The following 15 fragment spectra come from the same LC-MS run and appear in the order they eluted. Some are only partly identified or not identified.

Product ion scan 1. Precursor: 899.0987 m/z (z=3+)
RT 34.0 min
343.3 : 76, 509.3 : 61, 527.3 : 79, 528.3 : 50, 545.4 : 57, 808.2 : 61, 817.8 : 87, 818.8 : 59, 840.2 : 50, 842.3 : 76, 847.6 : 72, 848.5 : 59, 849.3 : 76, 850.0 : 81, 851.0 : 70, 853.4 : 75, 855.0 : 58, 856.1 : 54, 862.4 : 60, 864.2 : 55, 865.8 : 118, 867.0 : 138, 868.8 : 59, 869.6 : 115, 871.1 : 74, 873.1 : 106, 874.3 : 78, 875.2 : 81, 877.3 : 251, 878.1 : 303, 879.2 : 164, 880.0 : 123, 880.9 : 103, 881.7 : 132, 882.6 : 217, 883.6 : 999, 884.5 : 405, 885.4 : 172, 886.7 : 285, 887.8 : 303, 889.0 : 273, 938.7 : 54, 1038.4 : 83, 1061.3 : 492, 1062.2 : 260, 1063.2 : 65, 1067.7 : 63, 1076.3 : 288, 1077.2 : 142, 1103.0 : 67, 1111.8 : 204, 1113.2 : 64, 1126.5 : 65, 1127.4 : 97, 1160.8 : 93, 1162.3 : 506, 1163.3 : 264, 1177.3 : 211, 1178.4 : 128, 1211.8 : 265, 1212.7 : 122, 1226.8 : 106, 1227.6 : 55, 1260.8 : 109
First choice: DQVTTPQVVNHVNSNNQAQQM(+15.99)AQK [0.90]
Share of listed intensity explained: 13%
Interpreted peaks: 1076.3 = y19++, 1126.5 = y20++, 1177.3 = y21++, 1226.8 = y22++, 343.3 = b3, 545.4 = b5, 869.6 = b8, 817.8 = b15++, 938.7 = b17++, 1038.4 = b19++, 527.3 = b5-H2O

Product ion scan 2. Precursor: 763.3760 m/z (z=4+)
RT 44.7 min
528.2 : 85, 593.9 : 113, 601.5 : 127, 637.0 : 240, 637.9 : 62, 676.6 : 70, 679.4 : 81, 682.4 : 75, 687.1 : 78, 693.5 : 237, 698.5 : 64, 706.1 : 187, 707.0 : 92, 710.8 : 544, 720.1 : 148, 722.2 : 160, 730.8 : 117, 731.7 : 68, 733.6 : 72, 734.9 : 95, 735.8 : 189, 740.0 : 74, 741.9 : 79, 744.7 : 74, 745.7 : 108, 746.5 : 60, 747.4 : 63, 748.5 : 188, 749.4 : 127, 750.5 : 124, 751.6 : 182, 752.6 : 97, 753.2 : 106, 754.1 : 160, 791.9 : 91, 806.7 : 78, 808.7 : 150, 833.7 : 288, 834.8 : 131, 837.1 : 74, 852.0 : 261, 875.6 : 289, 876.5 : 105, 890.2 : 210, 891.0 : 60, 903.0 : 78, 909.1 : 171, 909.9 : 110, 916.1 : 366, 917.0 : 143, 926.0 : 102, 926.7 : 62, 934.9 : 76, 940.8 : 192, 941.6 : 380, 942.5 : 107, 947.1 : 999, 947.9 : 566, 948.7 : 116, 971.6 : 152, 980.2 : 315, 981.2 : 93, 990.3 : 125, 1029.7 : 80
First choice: IVNTAEHELGHALGLGHNDQQHSVMQSK [0.99]
Share of listed intensity explained: 29%
Interpreted peaks: 679.4 = y6, 833.7 = y15++, 890.2 = y16++, 947.1 = y26+++, 980.2 = y27+++, 601.5 = b11++, 637.0 = b12++, 693.5 = b13++, 722.2 = b14++, 875.6 = b17++, 747.4 = b7-H2O

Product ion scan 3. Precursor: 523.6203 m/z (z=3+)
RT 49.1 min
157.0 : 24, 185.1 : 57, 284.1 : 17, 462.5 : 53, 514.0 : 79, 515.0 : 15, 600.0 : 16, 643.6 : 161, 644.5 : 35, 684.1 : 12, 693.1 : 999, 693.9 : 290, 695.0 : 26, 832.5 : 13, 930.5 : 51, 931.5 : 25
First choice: AIVSQNVEVMTHLK [0.60]
Interpreted peaks: 643.6 = y11++, 693.1 = y12++, 185.1 = b2, 284.1 = b3, 157.0 = a2

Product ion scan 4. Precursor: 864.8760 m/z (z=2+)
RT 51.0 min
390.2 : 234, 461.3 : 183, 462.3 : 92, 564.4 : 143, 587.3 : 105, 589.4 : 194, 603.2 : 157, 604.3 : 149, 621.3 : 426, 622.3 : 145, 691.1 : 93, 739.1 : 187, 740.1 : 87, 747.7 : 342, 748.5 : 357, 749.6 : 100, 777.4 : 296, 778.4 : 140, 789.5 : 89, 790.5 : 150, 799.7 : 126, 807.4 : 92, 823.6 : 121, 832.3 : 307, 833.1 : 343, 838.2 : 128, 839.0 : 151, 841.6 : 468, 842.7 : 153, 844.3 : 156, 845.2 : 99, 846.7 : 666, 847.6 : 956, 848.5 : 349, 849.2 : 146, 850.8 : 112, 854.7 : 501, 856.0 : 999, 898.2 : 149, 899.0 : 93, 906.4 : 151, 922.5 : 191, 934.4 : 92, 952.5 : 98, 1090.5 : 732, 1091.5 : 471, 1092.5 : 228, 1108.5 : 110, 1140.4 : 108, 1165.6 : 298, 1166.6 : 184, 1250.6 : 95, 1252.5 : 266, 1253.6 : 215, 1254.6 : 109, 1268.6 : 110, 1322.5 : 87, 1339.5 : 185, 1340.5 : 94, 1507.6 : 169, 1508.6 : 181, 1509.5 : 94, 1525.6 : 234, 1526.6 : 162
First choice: SFNQSGW(+15.99)EGMQAWGK [0.70]; alternatively SFNQSGWEGM(+15.99)QAWGK [0.25]
Interpreted peaks under the best match: 390.2 = y3, 461.3 = y4, 589.4 = y5, 777.4 = y7, 906.4 = y8, 1108.5 = y9, 1165.6 = y10, 1252.5 = y11, 691.1 = y12++, 747.7 = y13++, 564.4 = b5, 621.3 = b6, 952.5 = b8, 1140.4 = b10, 1268.6 = b11, 1339.5 = b12, 1525.6 = b13, 603.2 = b6-H2O, 934.4 = b8-H2O, 1250.6 = b11-H2O, 1322.5 = b12-NH3, 1507.6 = b13-H2O, 1508.6 = b13-NH3, 856.0 = precursor-H2O++, 622.3 = b6 iso1, 778.4 = y7 iso1, 1166.6 = y10 iso1, 1253.6 = y11 iso1, 1340.5 = b12 iso1, 1509.5 = b13-NH3 iso1, 1526.6 = b13 iso1

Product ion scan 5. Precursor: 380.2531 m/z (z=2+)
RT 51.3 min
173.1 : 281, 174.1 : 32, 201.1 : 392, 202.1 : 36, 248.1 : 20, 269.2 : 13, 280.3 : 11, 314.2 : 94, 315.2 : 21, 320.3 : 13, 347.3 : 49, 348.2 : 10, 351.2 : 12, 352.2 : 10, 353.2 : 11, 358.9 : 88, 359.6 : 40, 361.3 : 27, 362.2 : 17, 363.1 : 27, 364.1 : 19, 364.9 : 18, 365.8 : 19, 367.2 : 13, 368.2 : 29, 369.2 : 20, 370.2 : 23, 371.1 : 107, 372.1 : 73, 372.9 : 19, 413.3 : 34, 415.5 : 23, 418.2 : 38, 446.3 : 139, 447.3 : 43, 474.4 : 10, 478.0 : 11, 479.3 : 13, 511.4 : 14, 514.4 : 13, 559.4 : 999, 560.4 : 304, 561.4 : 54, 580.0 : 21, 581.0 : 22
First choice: SLLVSLK [0.80]
Interpreted peaks: 347.3 = y3, 446.3 = y4, 559.4 = y5, 201.1 = b2, 314.2 = b3, 413.3 = b4, 173.1 = a2, 371.1 = precursor-H2O++, 447.3 = y4 iso1, 560.4 = y5 iso1

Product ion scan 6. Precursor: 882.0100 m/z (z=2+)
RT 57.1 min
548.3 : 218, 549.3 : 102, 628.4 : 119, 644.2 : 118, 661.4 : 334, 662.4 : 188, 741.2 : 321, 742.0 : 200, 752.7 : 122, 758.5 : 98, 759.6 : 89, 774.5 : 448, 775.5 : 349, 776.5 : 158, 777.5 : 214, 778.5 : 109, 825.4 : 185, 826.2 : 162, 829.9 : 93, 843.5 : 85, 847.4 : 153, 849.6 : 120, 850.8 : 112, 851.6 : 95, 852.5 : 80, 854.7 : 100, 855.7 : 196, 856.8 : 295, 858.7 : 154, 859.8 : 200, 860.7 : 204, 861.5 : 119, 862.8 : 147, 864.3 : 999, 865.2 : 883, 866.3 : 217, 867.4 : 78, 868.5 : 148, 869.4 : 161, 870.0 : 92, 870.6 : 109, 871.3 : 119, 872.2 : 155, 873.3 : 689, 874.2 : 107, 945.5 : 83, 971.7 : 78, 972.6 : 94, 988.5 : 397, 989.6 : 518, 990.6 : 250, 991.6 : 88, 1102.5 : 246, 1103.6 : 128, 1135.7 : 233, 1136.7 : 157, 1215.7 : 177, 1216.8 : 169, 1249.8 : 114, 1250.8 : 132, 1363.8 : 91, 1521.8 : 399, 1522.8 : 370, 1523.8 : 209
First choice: LKGTNNFTIIINSTVK [0.99]
Share of listed intensity explained: 41%
Interpreted peaks: 548.3 = y5, 661.4 = y6, 774.5 = y7, 988.5 = y9, 1135.7 = y10, 1249.8 = y11, 1363.8 = y12, 1521.8 = y14, 628.4 = b6, 989.6 = b9, 1102.5 = b10, 1215.7 = b11, 972.6 = b9-NH3, 873.3 = precursor-H2O++, 549.3 = y5 iso1, 662.4 = y6 iso1, 990.6 = b9 iso1, 1103.6 = b10 iso1, 1136.7 = y10 iso1, 1216.8 = b11 iso1, 1522.8 = y14 iso1

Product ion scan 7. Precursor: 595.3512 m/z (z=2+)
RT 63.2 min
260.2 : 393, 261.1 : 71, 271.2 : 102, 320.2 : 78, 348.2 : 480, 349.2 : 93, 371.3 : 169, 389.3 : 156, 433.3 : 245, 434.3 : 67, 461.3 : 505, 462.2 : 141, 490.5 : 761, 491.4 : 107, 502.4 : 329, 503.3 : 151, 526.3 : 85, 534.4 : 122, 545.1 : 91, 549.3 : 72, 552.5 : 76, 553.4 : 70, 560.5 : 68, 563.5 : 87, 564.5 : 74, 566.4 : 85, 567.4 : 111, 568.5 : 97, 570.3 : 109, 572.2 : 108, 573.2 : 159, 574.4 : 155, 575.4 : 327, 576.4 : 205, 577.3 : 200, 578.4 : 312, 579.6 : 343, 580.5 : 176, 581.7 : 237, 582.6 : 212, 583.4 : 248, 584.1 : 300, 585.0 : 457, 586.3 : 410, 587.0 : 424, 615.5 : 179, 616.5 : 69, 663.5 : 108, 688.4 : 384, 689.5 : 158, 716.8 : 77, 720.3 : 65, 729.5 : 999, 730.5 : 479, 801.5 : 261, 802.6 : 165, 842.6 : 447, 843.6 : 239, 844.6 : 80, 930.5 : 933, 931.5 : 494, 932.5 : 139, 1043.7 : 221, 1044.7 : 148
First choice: (-17.03)-QVHINIIEIK [0.99]
Share of listed intensity explained: 61%
Interpreted peaks: 260.2 = y2, 389.3 = y3, 502.4 = y4, 615.5 = y5, 729.5 = y6, 842.6 = y7, 490.5 = y8++, 348.2 = b3, 461.3 = b4, 575.4 = b5, 688.4 = b6, 801.5 = b7, 930.5 = b8, 1043.7 = b9, 371.3 = y3-H2O, 320.2 = a3, 433.3 = a4, 586.3 = precursor-H2O++, 462.2 = b4 iso1, 616.5 = y5 iso1, 689.5 = b6 iso1, 730.5 = y6 iso1, 802.6 = b7 iso1, 843.6 = y7 iso1, 931.5 = b8 iso1, 1044.7 = b9 iso1

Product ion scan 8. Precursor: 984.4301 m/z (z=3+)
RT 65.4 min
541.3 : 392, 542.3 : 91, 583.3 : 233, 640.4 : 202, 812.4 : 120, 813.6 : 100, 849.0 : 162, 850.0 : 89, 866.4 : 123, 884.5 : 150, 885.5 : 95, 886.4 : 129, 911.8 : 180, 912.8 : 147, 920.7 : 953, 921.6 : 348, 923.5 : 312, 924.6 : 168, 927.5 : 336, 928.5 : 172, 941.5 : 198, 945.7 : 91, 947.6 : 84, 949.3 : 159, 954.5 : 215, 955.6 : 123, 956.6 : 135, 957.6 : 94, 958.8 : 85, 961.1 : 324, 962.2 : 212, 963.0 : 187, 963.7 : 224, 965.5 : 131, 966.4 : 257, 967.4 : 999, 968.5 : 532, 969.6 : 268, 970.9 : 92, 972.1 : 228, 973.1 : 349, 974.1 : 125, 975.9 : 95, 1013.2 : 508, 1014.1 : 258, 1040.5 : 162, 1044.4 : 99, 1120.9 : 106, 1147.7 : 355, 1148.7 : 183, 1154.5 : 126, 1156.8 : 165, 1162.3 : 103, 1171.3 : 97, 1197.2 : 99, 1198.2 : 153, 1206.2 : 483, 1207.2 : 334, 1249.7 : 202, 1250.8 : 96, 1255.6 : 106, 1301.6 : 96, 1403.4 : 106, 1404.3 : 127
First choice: GAGFDYFQSASESDYATNLDTAVSSGYK [0.90]
Share of listed intensity explained: 34%
Interpreted peaks: 541.3 = y5, 640.4 = y6, 812.4 = y8, 927.5 = y9, 1040.5 = y10, 1154.5 = y11, 1255.6 = y12, 954.5 = y18++, 1171.3 = y22++, 886.4 = b8, 1044.4 = b10, 849.0 = b16++, 956.6 = b18++, 1013.2 = b19++, 1120.9 = b21++, 1156.8 = b22++, 1206.2 = b23++, 1249.7 = b24++, 947.6 = b18-H2O++, 1147.7 = b22-H2O++, 1197.2 = b23-H2O++, 1403.4 = b27++ or y26-H2O++, 542.3 = y5 iso1, 928.5 = y9 iso1

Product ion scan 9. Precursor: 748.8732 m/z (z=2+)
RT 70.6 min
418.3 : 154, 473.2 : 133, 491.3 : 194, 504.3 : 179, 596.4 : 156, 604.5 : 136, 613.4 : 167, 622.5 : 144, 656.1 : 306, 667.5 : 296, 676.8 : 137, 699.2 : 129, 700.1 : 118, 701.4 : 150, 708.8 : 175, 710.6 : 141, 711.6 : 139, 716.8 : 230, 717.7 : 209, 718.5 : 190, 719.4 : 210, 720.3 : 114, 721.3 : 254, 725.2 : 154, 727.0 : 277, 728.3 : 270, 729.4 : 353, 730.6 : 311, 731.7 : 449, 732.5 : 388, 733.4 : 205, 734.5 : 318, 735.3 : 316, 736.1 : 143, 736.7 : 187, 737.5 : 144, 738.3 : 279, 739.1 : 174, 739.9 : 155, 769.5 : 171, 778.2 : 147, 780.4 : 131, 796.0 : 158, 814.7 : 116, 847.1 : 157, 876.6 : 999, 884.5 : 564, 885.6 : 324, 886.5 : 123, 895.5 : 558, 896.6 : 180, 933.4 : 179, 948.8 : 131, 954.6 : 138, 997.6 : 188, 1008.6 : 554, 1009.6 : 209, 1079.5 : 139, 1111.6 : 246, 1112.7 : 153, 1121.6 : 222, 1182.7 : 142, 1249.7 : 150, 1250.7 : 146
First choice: VSQANIDM(+15.99)GFGITK [0.99]
Share of listed intensity explained: 22%
Interpreted peaks: 418.3 = y4, 622.5 = y6, 769.5 = y7, 884.5 = y8, 997.6 = y9, 1111.6 = y10, 1182.7 = y11, 656.1 = y12++, 613.4 = b6, 1079.5 = b10, 1249.7 = b12, 596.4 = b6-NH3, 885.6 = y8 iso1, 1112.7 = y10 iso1, 1250.7 = b12 iso1

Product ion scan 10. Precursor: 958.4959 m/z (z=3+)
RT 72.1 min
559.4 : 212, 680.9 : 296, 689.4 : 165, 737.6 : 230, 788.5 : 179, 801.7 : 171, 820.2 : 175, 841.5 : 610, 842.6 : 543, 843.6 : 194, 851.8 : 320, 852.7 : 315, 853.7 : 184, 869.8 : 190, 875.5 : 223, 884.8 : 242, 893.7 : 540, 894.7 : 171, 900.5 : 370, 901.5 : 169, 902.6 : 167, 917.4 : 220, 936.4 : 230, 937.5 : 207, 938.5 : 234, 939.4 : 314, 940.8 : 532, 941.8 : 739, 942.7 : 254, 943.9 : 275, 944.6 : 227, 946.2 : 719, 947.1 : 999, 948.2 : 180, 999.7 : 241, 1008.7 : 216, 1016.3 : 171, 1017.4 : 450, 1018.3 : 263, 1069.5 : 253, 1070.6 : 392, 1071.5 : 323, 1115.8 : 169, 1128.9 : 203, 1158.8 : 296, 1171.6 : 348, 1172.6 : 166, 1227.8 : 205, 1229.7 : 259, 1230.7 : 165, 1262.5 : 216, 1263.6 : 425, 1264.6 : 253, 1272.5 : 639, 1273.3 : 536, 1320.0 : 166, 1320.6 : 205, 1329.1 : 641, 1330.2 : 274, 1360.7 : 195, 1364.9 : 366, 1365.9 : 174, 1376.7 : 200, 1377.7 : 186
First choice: QAISNWNATGAFVLQTTDNPNADIIAK [0.90]
Share of listed intensity explained: 30%
Interpreted peaks: 559.4 = y5, 841.5 = y8, 1070.6 = y10, 1171.6 = y11, 1360.7 = b13, 680.9 = b13++, 737.6 = b14++, 801.7 = b15++, 851.8 = b16++, 1017.4 = b19++, 1329.1 = b25++, 938.5 = y9-NH3, 893.7 = b17-H2O++, 1272.5 = y12 or b24++, 1071.5 = y10 iso1, 1172.6 = y11 iso1

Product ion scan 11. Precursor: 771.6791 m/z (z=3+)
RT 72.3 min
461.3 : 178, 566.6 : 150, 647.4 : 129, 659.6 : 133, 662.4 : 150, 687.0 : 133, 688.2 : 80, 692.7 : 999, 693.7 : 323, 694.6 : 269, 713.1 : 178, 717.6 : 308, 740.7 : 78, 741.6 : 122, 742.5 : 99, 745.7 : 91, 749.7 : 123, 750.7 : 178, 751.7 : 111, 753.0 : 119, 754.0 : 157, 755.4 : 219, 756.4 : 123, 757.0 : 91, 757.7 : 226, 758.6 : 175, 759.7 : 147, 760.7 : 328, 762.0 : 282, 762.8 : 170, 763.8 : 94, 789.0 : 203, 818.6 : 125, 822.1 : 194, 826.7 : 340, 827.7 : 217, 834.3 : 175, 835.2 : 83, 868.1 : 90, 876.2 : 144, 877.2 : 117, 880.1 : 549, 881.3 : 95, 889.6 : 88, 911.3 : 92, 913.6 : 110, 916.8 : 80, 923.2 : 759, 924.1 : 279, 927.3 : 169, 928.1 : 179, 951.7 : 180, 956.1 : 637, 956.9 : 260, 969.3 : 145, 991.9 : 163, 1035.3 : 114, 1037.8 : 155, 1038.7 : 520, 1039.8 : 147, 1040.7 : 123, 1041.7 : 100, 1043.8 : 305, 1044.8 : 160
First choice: SMASWVGNYWGNANQWGASAR [0.90]
Share of listed intensity explained: 12%
Interpreted peaks: 461.3 = y5, 647.4 = y6, 889.6 = y8, 566.6 = y11++, 659.6 = y12++, 740.7 = y13++, 826.7 = y15++, 876.2 = y16++, 969.3 = y17++, 662.4 = b6

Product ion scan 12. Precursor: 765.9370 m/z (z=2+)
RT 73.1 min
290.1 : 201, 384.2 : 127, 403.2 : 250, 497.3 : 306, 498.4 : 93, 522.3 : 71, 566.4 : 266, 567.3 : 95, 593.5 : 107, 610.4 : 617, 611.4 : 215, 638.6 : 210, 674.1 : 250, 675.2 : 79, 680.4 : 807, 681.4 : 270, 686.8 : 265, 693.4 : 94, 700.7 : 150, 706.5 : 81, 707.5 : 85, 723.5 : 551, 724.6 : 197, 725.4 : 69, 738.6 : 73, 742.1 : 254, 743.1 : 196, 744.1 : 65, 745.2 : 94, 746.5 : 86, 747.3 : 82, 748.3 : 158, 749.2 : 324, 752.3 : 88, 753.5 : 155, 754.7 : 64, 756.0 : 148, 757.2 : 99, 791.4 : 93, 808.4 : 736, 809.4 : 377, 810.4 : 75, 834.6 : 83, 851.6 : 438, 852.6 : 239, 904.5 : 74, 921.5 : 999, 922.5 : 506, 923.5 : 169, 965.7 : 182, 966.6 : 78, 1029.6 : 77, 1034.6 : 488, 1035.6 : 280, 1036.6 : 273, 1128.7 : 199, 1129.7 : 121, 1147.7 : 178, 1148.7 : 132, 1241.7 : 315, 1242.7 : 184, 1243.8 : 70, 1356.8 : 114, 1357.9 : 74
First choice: LAAQLILQNYLDR [0.99]
Share of listed intensity explained: 74%
Interpreted peaks: 290.1 = y2, 403.2 = y3, 566.4 = y4, 680.4 = y5, 808.4 = y6, 921.5 = y7, 1034.6 = y8, 1147.7 = y9, 638.6 = y10++, 674.1 = y11++, 384.2 = b4, 497.3 = b5, 610.4 = b6, 723.5 = b7, 851.6 = b8, 965.7 = b9, 1128.7 = b10, 1241.7 = b11, 1356.8 = b12, 904.5 = y7-NH3, 593.5 = b6-NH3, 706.5 = b7-NH3, 834.6 = b8-NH3, 498.4 = b5 iso1, 567.3 = y4 iso1, 611.4 = b6 iso1, 681.4 = y5 iso1, 724.6 = b7 iso1, 809.4 = y6 iso1, 852.6 = b8 iso1, 922.5 = y7 iso1, 966.6 = b9 iso1, 1035.6 = y8 iso1, 1148.7 = y9 iso1, 1242.7 = b11 iso1, 1357.9 = b12 iso1

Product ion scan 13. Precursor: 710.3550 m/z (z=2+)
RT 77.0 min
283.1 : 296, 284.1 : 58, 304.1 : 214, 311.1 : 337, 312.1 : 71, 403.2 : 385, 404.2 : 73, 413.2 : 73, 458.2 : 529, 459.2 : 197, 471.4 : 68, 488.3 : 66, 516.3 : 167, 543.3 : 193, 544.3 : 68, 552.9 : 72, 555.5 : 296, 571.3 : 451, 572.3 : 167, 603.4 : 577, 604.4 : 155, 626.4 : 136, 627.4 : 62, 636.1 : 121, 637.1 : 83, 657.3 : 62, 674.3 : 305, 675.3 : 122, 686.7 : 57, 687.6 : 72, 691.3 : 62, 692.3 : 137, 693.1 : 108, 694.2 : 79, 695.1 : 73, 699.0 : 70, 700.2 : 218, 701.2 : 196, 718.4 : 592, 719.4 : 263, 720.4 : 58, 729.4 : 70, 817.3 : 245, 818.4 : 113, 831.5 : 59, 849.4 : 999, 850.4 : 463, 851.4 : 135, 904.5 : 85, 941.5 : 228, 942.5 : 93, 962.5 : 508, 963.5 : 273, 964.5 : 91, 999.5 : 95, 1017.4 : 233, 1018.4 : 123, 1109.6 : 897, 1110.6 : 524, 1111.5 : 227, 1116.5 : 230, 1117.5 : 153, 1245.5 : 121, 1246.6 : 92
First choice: FYFLMDSLVER [0.99]
Share of listed intensity explained: 75%
Interpreted peaks: 304.1 = y2, 403.2 = y3, 516.3 = y4, 603.4 = y5, 718.4 = y6, 849.4 = y7, 962.5 = y8, 1109.6 = y9, 555.5 = y9++, 311.1 = b2, 458.2 = b3, 571.3 = b4, 817.3 = b6, 904.5 = b7, 1017.4 = b8, 1116.5 = b9, 1245.5 = b10, 831.5 = y7-H2O, 999.5 = b8-H2O, 283.1 = a2, 543.3 = a4, 404.2 = y3 iso1, 459.2 = b3 iso1, 572.3 = b4 iso1, 604.4 = y5 iso1, 719.4 = y6 iso1, 818.4 = b6 iso1, 850.4 = y7 iso1, 963.5 = y8 iso1, 1018.4 = b8 iso1, 1110.6 = y9 iso1, 1117.5 = b9 iso1, 1246.6 = b10 iso1

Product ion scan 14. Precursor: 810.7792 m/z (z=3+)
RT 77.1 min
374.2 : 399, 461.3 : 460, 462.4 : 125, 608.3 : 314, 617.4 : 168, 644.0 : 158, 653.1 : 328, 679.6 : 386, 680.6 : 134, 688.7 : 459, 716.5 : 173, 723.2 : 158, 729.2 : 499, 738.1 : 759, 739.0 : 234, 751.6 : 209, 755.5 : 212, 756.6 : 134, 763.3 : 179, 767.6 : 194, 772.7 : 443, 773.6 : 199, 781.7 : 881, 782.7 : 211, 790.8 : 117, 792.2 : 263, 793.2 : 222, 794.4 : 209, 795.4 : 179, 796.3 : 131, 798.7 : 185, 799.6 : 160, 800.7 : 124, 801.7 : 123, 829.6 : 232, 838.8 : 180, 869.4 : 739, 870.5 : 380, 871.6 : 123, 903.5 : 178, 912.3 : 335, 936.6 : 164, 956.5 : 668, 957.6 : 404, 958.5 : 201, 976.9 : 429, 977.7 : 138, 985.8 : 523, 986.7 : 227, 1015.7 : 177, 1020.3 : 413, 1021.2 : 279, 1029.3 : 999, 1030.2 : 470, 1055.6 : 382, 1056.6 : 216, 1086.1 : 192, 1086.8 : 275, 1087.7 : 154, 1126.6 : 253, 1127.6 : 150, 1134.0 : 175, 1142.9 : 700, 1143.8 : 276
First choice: IVGHALESVDGLLAVSGGFFSNLK [0.90]
Share of listed intensity explained: 60%
Interpreted peaks: 374.2 = y3, 461.3 = y4, 608.3 = y5, 755.5 = y6, 869.4 = y8, 956.5 = y9, 1055.6 = y10, 1126.6 = y11, 763.3 = y15++, 976.9 = y19++, 653.1 = b13++, 688.7 = b14++, 738.1 = b15++, 781.7 = b16++, 838.8 = b18++, 912.3 = b19++, 985.8 = b20++, 1029.3 = b21++, 1086.1 = b22++, 1142.9 = b23++, 644.0 = b13-H2O++, 679.6 = b14-H2O++, 829.6 = b18-H2O++, 462.4 = y4 iso1, 756.6 = y6 iso1, 870.5 = y8 iso1, 957.6 = y9 iso1, 1056.6 = y10 iso1, 1127.6 = y11 iso1

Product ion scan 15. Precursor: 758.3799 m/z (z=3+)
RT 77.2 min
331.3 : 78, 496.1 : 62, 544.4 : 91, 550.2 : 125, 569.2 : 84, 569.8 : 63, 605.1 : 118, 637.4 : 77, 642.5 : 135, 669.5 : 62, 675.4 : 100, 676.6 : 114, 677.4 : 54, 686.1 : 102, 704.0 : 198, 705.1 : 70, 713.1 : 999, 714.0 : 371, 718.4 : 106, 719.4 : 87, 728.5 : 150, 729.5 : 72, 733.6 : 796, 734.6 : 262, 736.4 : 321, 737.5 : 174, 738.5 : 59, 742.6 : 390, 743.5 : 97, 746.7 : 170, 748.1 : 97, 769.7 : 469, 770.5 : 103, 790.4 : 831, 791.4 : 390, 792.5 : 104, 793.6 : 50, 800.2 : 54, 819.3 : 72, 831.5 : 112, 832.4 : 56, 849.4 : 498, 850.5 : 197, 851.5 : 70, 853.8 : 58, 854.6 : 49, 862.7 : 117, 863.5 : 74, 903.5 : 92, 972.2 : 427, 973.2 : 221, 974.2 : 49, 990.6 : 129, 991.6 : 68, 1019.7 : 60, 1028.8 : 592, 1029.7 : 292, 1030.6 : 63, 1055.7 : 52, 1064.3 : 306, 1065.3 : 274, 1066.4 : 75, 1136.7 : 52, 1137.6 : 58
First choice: YGDTLSVISEAM(+15.99)SIDMNVLAK [0.90]
Share of listed intensity explained: 71%
Interpreted peaks: 331.3 = y3, 544.4 = y5, 675.4 = y6, 790.4 = y7, 903.5 = y8, 990.6 = y9, 1137.6 = y10, 605.1 = y11++, 669.5 = y12++, 713.1 = y13++, 769.7 = y14++, 862.7 = y16++, 550.2 = b5, 637.4 = b6, 736.4 = b7, 849.4 = b8, 1136.7 = b11, 642.5 = b12++, 686.1 = b13++, 742.6 = b14++, 972.2 = b18++, 1028.8 = b19++, 1064.3 = b20++, 704.0 = y13-H2O++, 718.4 = b7-H2O, 831.5 = b8-H2O, 733.6 = b14-H2O++, 1019.7 = b19-H2O++, 569.2 = y10++ or b11++, 737.5 = b7 iso1, 791.4 = y7 iso1, 832.4 = b8-H2O iso1, 850.5 = b8 iso1, 991.6 = y9 iso1

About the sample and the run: The study's record names Streptococcus agalactiae FSL S3-026 and Streptococcus dysgalactiae subsp. equisimilis SK1249. Digestion of the proteins employed trypsin. Expect fragment mass errors of up to 0.5 m/z.